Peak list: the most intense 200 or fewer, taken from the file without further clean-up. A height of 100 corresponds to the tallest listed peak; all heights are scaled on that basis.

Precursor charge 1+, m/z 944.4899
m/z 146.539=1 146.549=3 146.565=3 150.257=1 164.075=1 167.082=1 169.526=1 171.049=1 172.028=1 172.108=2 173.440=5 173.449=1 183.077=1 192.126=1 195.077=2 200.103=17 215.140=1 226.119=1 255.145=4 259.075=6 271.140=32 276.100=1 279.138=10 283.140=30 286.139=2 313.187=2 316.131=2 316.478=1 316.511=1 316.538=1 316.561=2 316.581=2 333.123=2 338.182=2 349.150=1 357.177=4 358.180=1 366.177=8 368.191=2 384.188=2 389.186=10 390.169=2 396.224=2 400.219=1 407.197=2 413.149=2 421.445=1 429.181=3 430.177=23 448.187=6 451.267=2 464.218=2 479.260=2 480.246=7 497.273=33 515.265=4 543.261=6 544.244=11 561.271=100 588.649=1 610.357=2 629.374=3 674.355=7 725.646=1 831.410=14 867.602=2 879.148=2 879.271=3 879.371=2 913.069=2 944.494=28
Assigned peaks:
  172.108 a2
  200.103 b2
  215.140 y2-CH4SO
  271.140 b3
  276.100 QM(ox) internal
  279.138 y2
  283.140 PGQ internal
  313.187 QAL internal
  333.123 GQM(ox) internal
  389.186 y3-H2O
  396.224 LPGQ internal
  400.219 y4-CH4SO
  407.197 y3
  430.177 PGQM(ox) internal
  464.218 y4
  497.273 y5-CH4SO
  544.244 y5-NH3
  561.271 y5
  610.357 y6-CH4SO
  674.355 y6
  944.494 p
Proposed peptides:
  AQALPGQM(ox)L - 99%
Modifications: oxidation on M8
Molecular formula: C40H69N11O13S
Precursor mass error: +3.1 ppm
Matched intensity: 71%
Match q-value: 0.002
Protein match: Mediator of RNA polymerase II transcription subunit 15 (MED15, Q96RN5)
Position in protein: 331-339
Protein's organism: Homo sapiens
Precursor neutral mass: 943.483 Da
Order taken from the database: A1-Q2, M8-L9

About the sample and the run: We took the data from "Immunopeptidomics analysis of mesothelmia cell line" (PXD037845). The sample is from Homo sapiens. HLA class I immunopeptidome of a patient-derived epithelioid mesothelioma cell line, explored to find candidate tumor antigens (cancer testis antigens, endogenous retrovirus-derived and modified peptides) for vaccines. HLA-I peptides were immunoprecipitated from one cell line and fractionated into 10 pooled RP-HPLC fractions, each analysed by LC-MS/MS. The analysis was done without digesting the sample with a protease. Measured on Orbitrap Fusion.